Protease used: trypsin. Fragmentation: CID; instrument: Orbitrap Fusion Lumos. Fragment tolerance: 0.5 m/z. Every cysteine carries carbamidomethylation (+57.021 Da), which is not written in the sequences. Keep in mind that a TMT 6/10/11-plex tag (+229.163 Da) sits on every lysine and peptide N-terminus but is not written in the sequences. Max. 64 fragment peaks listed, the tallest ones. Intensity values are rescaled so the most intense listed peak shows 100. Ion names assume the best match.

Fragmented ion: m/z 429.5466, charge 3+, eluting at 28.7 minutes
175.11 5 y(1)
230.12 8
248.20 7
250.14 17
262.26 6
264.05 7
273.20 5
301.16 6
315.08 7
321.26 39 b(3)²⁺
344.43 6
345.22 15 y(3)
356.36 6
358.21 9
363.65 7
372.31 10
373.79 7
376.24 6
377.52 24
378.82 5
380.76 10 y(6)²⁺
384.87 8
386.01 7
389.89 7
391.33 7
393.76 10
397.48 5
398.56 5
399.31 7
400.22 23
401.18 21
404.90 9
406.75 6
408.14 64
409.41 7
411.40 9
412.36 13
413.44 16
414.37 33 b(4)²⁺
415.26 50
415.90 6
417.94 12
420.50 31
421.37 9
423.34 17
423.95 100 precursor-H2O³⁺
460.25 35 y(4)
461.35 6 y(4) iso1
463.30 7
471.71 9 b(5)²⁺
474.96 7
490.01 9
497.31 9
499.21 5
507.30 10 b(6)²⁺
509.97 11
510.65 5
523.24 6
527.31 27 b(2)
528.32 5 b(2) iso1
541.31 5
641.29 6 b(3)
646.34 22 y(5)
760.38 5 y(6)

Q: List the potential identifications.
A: CHNWDAVR, probability 0.99

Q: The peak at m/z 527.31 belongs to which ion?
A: Ion b(2) is the peak at m/z 527.31: the first 2 residues (CH), charge 1+.